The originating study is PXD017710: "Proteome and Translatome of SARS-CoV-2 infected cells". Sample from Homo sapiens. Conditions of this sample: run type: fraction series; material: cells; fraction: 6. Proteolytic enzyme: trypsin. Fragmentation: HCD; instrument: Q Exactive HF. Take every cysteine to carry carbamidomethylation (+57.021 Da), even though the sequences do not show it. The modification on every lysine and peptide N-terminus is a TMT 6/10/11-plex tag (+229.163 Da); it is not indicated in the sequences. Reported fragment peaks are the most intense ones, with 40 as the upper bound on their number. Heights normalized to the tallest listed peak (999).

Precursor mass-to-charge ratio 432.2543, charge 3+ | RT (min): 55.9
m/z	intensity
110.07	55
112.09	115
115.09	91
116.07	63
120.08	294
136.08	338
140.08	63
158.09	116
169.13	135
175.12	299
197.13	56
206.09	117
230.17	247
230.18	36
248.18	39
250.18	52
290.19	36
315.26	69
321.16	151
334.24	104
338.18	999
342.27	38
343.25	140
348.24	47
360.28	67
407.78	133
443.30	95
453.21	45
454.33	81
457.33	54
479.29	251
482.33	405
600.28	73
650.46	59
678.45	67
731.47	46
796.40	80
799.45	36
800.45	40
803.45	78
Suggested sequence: IRPVFDYR
Estimated probability: 99%
Chemical formula: C58[13C]4H96N15[15N]O14; Error: +1.1 ppm; Share of listed intensity explained: 76%; Cleavages seen: 6 of 7; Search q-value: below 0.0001; Protein match: Cap-specific mRNA (nucleoside-2'-O-)-methyltransferase 1 (CMTR1, Q8N1G2); Location: 585-592; Precursor neutral mass: 1293.741 Da; Order not fixed by the main ion series: P3-V4
Peak annotations: 338.18 [y2] | 482.33 [b2-17] | 136.08 [immonium Y] | 175.12 [y1] | 120.08 [immonium F] | 479.29 [b6^2+] | 230.17 [intact tag] | 321.16 [y2-17] | 343.25 [b1] | 169.13 [internal-PV-28] | 158.09 [y1-17] | 112.09 [immonium R-17] | 796.40 [y6] | 600.28 [y4] | 315.26 [a1] | 678.45 [b4-17] | 197.13 [internal-PV] | 250.18 [b2^2+] | 348.24 [b4^2+] | 453.21 [y3] | 290.19 [b3-17^2+]